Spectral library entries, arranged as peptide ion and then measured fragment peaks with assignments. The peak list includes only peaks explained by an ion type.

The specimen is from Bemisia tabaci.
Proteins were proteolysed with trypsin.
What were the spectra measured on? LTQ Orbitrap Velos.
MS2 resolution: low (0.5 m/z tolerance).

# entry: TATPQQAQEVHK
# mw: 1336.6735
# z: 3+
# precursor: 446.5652
pic 145.07 / 0.029 = a2
pic 173.07 / 0.064 = b2
pic 274.22 / 0.026 = b3
pic 420.55 / 0.085 = y7++
pic 440.76 / 0.264 = prec-H2O+++
pic 512.29 / 0.023 = y4
pic 532.91 / 0.502 = y9++
pic 574.40 / 0.061 = y10-H2O++
pic 583.43 / 1.000 = y10++
pic 587.44 / 0.037 = b11-H2O++
pic 618.95 / 0.029 = y11++
pic 640.31 / 0.027 = y5
pic 641.28 / 0.010 = y5 M+1
pic 711.43 / 0.013 = y6
Reliability: 0.99